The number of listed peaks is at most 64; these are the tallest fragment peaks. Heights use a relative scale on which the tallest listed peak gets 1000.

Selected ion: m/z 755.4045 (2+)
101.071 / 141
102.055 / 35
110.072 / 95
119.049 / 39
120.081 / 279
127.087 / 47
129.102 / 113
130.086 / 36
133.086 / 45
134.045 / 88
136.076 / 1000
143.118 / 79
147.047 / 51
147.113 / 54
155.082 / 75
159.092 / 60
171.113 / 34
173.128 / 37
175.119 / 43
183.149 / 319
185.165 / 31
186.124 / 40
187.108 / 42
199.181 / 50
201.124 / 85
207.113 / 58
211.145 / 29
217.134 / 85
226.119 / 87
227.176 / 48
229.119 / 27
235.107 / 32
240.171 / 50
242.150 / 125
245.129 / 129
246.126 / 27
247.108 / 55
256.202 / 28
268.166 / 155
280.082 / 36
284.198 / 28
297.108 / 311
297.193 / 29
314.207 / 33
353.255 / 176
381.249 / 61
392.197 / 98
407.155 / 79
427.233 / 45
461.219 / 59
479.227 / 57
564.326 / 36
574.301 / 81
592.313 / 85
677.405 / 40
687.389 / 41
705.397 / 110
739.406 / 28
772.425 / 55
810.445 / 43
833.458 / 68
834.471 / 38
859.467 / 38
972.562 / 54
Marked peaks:
y1 +D	134.045
y2 +Y	297.108
b2 +LG	171.113
b3 +P	268.166
b4 +I	381.249
b8	859.467
b9 +L	972.562
y3-H2O	407.155
a2	143.118
a3	240.171
a4	353.255
internal GP-CO	127.087
internal GP	155.082
internal SL-CO	173.128
internal PI-CO	183.149
internal LL-CO	199.181
internal SL	201.124
internal FS-CO	207.113
internal PI	211.145
internal PF-CO	217.134
internal LL	227.176
internal FS	235.107
internal LQ	242.150
internal PF	245.129
internal SLL	314.207
internal PFF	392.197
internal PFFS	479.227
internal PFFSL	592.313
internal PFFSLL	705.397
immonium Q	101.071
immonium F	120.081
immonium Y	136.076
Rank 1: LGPIPFFSLLQYD, 99%
Molecular formula: C75H108N14O19 | Calculated monoisotopic mass: 1508.7915 Da | Precursor mass error: +1.9 ppm | Share of listed intensity explained: 72% | Protein: Adenine phosphoribosyltransferase (Aprt, P08030) | Order not fixed by the main ion series: L1-G2, P5-S8, L10-Q11

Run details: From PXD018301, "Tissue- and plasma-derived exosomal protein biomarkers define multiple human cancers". Organisms in this study: Homo sapiens and Mus musculus. Experimental condition: strain: 4T1 (breast cancer cell line); material: exosomes from cell culture supernatant; extract: sequential ultracentrifugation, tryptic digest. Enzyme: trypsin. The fragmentation method was HCD.